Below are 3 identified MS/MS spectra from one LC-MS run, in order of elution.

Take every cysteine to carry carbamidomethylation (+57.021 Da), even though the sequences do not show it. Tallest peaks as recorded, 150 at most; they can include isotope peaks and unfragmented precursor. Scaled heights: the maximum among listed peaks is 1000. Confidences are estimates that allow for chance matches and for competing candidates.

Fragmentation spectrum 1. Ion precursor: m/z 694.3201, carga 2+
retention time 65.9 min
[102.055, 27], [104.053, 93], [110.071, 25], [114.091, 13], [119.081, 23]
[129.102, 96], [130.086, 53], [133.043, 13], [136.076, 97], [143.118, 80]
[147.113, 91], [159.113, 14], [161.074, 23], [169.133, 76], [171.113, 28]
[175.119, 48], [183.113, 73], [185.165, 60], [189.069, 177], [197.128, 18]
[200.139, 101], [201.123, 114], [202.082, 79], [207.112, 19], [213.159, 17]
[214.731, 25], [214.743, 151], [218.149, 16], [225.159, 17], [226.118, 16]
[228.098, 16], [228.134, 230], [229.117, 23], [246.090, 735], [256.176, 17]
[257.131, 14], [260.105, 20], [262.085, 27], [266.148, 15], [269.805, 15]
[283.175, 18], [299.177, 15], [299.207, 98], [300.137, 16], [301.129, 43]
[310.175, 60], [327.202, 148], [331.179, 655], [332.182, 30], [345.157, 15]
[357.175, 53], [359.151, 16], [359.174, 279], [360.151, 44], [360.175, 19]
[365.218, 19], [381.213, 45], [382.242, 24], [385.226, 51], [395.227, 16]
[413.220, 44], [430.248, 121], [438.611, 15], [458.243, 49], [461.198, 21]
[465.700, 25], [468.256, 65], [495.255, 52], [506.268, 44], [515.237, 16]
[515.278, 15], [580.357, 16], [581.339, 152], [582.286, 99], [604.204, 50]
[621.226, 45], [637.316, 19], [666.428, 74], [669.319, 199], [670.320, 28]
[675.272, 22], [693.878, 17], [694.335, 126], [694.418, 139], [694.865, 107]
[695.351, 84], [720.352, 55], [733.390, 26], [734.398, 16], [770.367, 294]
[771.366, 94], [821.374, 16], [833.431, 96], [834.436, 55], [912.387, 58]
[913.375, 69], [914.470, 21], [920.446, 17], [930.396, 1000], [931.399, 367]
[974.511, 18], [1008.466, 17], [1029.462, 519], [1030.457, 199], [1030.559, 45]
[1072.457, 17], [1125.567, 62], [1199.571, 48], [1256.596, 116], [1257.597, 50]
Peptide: MGGLVCTSSNAYK
Estimated probability: 99%
Calculated mass: 1386.6272 Da | Explained intensity: 70% | Bonds covered: 12 of 12 | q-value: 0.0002
Ions assigned:
* 147.11 = y1
* 310.18 = y2
* 381.21 = y3
* 495.26 = y4
* 582.29 = y5
* 669.32 = y6
* 770.37 = y7
* 930.40 = y8
* 465.70 = y8(2+)
* 1029.46 = y9
* 515.24 = y9(2+)
* 1199.57 = y11
* 1256.60 = y12
* 189.07 = b2
* 246.09 = b3
* 359.17 = b4
* 458.24 = b5
* 129.10 = y1-18
* 130.09 = y1-17
* 912.39 = y8-18
* 913.38 = y8-17
* 161.07 = a2
* 331.18 = a4
* 430.25 = a5
* 143.12 = GL-28 internal
* 171.11 = GL internal
* 185.17 = LV-28 internal
* 202.08 = SN internal
* 213.16 = LV internal
* 228.13 = GGL internal
* 260.11 = VC internal
* 262.09 = CT internal
* 327.20 = GGLV internal
* 360.15 = SSNA internal
* 104.05 = Imm-M
* 133.04 = Imm-C(cam)
* 136.08 = Imm-Y
* 332.18 = a4 iso1
* 360.18 = b4 iso1
* 670.32 = y6 iso1
* 771.37 = y7 iso1
* 931.40 = y8 iso1
* 1030.46 = y9 iso1
* 1257.60 = y12 iso1

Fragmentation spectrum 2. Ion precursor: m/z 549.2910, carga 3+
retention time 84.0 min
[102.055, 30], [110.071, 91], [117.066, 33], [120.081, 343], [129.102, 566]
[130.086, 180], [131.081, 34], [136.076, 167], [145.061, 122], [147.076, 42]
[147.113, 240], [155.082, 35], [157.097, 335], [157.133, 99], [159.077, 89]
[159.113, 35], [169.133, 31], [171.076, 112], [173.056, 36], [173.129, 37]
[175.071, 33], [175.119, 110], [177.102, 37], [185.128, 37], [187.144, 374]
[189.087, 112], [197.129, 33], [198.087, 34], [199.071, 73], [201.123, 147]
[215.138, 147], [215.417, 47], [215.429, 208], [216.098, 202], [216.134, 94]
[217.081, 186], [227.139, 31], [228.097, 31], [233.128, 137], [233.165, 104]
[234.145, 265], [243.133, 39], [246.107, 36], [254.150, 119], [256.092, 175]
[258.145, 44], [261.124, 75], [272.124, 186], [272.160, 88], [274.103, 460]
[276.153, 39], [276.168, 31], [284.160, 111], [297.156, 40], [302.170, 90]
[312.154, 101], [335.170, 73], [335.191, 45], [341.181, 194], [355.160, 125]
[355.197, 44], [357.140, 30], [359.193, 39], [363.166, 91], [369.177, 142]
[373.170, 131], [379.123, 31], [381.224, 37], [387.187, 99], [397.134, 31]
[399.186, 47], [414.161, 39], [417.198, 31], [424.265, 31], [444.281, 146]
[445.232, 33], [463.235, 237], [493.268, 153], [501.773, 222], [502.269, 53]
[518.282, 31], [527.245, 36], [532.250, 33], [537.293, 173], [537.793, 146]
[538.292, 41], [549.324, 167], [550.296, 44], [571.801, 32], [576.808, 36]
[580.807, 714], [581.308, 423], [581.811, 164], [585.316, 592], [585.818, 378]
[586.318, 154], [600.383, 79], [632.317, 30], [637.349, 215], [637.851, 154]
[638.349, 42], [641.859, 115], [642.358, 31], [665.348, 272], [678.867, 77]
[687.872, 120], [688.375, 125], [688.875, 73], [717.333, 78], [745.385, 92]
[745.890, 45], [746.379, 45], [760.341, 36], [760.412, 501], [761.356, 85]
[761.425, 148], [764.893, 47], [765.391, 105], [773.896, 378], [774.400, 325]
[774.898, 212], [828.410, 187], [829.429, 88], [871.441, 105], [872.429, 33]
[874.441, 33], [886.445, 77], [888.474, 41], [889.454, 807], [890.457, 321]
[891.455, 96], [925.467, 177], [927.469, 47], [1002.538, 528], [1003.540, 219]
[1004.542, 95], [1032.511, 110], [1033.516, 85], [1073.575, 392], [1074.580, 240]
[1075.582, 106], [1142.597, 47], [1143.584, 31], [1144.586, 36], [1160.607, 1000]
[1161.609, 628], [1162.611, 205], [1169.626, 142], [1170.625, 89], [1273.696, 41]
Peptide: VGDTISAIECRPLSK
Estimated probability: 99%
Calculated mass: 1644.8505 Da | Explained intensity: 68% | Bonds covered: 13 of 14 | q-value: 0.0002
Ions assigned:
* 147.11 = y1
* 234.15 = y2
* 444.28 = y4
* 600.38 = y5
* 760.41 = y6
* 889.45 = y7
* 445.23 = y7(2+)
* 1002.54 = y8
* 501.77 = y8(2+)
* 1073.58 = y9
* 537.29 = y9(2+)
* 1160.61 = y10
* 580.81 = y10(2+)
* 1273.70 = y11
* 637.35 = y11(2+)
* 687.87 = y12(2+)
* 745.39 = y13(2+)
* 773.90 = y14(2+)
* 157.10 = b2
* 272.12 = b3
* 373.17 = b4
* 886.45 = b9
* 130.09 = y1-17
* 216.13 = y2-18
* 871.44 = y7-18
* 872.43 = y7-17
* 1142.60 = y10-18
* 1143.58 = y10-17
* 571.80 = y10-18(2+)
* 678.87 = y12-18(2+)
* 764.89 = y14-18(2+)
* 765.39 = y14-17(2+)
* 355.16 = b4-18
* 129.10 = a2
* 131.08 = SA-28 internal
* 145.06 = GD-28 internal
* 157.13 = AI-28 internal
* 159.08 = SA internal
* 173.06 = GD internal
* 173.13 = IS-28 internal
* 185.13 = AI internal
* 187.14 = TI-28 internal
* 189.09 = DT-28 internal
* 197.13 = TI-18 internal
* 199.07 = DT-18 internal
* 201.12 = IS internal
* 215.14 = TI internal
* 217.08 = DT internal
* 243.13 = IE internal
* 254.15 = ISA-18 internal
* 256.09 = GDT-18 internal
* 272.16 = ISA internal
* 274.10 = GDT internal
* 284.16 = TIS-18 internal
* 302.17 = TIS internal
* 387.19 = GDTI internal
* 417.20 = DTIS internal
* 102.06 = Imm-E
* 537.79 = y9(2+) iso1
* 538.29 = y9(2+) iso2
* 581.31 = y10(2+) iso1
* 581.81 = y10(2+) iso2
* 637.85 = y11(2+) iso1
* 638.35 = y11(2+) iso2
* 688.38 = y12(2+) iso1
* 688.88 = y12(2+) iso2
* 745.89 = y13(2+) iso1
* 774.40 = y14(2+) iso1
* 774.90 = y14(2+) iso2
* 890.46 = y7 iso1
* 891.46 = y7 iso2
* 1003.54 = y8 iso1
* 1004.54 = y8 iso2
* 1074.58 = y9 iso1
* 1075.58 = y9 iso2
* 1144.59 = y10-17 iso1
* 1161.61 = y10 iso1
* 1162.61 = y10 iso2

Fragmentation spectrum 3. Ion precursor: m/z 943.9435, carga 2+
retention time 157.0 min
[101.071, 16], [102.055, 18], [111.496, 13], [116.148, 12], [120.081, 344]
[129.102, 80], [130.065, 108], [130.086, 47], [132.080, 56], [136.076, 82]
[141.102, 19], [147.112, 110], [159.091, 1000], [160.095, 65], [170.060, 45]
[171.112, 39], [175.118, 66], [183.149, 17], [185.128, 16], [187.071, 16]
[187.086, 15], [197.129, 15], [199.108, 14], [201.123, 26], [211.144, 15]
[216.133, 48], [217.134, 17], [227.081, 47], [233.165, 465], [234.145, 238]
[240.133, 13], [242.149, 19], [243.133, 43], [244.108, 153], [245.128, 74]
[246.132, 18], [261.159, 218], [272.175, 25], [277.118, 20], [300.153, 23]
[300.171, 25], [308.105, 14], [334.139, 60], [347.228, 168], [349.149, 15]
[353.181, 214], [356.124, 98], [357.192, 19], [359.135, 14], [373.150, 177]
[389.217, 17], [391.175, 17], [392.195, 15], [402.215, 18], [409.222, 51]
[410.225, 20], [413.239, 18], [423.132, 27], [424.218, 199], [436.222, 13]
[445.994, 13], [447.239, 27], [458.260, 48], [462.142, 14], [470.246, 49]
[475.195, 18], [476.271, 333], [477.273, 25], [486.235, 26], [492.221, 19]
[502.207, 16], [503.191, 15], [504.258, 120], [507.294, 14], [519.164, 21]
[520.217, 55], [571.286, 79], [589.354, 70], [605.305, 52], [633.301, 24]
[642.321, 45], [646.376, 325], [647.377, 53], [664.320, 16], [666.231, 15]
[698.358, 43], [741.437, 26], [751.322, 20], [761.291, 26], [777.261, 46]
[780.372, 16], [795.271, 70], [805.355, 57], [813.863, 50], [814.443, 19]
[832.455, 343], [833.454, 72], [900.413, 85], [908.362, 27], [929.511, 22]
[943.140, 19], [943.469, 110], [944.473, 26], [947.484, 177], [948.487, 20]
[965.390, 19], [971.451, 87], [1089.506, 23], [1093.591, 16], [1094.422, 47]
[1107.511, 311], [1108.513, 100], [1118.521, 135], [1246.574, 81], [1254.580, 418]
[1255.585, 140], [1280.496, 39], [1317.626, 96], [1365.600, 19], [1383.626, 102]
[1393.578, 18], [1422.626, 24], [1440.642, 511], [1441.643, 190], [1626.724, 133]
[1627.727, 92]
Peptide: FLWGEFCDWGIELSK
Estimated probability: 99%
Calculated mass: 1885.8709 Da | Explained intensity: 73% | Bonds covered: 13 of 14 | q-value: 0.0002
Ions assigned:
* 147.11 = y1
* 234.15 = y2
* 347.23 = y3
* 476.27 = y4
* 589.35 = y5
* 646.38 = y6
* 832.46 = y7
* 947.48 = y8
* 1107.51 = y9
* 1254.58 = y10
* 1383.63 = y11
* 1440.64 = y12
* 1626.72 = y13
* 813.86 = y13(2+)
* 261.16 = b2
* 447.24 = b3
* 504.26 = b4
* 633.30 = b5
* 780.37 = b6
* 129.10 = y1-18
* 130.09 = y1-17
* 216.13 = y2-18
* 458.26 = y4-18
* 814.44 = y7-18
* 1089.51 = y9-18
* 1365.60 = y11-18
* 1422.63 = y12-18
* 805.36 = y13-17(2+)
* 233.17 = a2
* 605.31 = a5
* 171.11 = GI internal
* 187.07 = GE internal
* 201.12 = LS internal
* 243.13 = IE internal
* 244.11 = WG internal
* 272.18 = LW-28 internal
* 277.12 = EF internal
* 300.15 = GIE internal
* 300.17 = LW internal
* 308.11 = FC internal
* 334.14 = GEF internal
* 357.19 = LWG internal
* 359.14 = DWG internal
* 373.15 = WGE internal
* 413.24 = GIEL internal
* 423.13 = FCD internal
* 462.14 = CDW internal
* 486.24 = LWGE internal
* 519.16 = CDWG internal
* 520.22 = WGEF internal
* 102.06 = Imm-E
* 120.08 = Imm-F
* 159.09 = Imm-W
* 160.10 = Imm-W iso1
* 217.13 = y2-18 iso1
* 477.27 = y4 iso1
* 647.38 = y6 iso1
* 833.45 = y7 iso1
* 948.49 = y8 iso1
* 1108.51 = y9 iso1
* 1255.59 = y10 iso1
* 1441.64 = y12 iso1
* 1627.73 = y13 iso1

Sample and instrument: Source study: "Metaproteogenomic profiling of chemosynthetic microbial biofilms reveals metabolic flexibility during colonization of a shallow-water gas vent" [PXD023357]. Experimental condition: organism: microbial mat metagenome (Epsilon- and Gammaproteobacteria); material: filamentous microbial biofilm; setting: shallow-water marine gas vent, about 3 m depth; extract: total protein, Laemmli buffer and urea, in-gel trypsin digest; method: label-free nanoLC-MS/MS, C18, Q Exactive HF, data-dependent acquisition. Proteolysis was carried out with trypsin.